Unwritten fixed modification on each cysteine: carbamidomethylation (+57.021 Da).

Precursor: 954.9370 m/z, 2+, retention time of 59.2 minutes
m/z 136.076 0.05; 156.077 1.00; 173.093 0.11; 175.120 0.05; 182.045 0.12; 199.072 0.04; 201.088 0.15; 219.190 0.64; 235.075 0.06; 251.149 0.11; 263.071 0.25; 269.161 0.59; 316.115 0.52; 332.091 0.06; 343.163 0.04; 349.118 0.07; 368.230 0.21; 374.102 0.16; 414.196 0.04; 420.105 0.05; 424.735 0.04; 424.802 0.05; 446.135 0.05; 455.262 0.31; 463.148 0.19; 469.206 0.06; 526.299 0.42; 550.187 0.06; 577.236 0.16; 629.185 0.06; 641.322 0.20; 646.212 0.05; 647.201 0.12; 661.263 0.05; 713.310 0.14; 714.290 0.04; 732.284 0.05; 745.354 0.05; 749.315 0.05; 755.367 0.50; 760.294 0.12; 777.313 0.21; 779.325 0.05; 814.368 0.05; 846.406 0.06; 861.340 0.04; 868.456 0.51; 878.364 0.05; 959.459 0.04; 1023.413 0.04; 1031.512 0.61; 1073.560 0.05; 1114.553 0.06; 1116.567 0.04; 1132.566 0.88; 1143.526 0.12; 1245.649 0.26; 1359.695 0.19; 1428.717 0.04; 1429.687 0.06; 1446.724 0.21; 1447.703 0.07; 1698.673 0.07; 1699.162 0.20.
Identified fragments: 156.077 y1, 269.161 y2, 368.230 y3, 455.262 y4, 526.299 y5, 641.322 y6, 755.367 y7, 868.456 y8, 1031.512 y9, 1132.566 y10, 1245.649 y11, 1359.695 y12, 1446.724 y13, 201.088 b2, 316.115 b3, 463.148 b4, 550.187 b5, 777.313 b7, 878.364 b8, 251.149 y2-18, 1114.553 y10-18, 1428.717 y13-18, 1429.687 y13-17, 646.212 b6-18, 647.201 b6-17, 713.310 b7-64, 861.340 b8-17, 1023.413 b9-18, 173.093 a2, 749.315 a7, 235.075 int(M[Oxidation]S), 263.071 int(DM[Oxidation]), 343.163 int(LND), 349.118 int(M[Oxidation]SN), 414.196 int(LNDA), 136.076 Y immonium
Peptide matches:
- AEDM[Oxidation]SNLTYLNDASVLH 99%
Calculated monoisotopic mass: 1907.8571 Da | Precursor error: +1.2 ppm | Explained intensity: 76% | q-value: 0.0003 | Cleavage: one end was not made by the enzyme | Order taken from the database: A1-E2

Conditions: Organism: Drosophila melanogaster. Experimental condition: material: flight muscle. The enzyme used for digestion was trypsin. The spectra come from Q Exactive HF, and fragmentation was by HCD.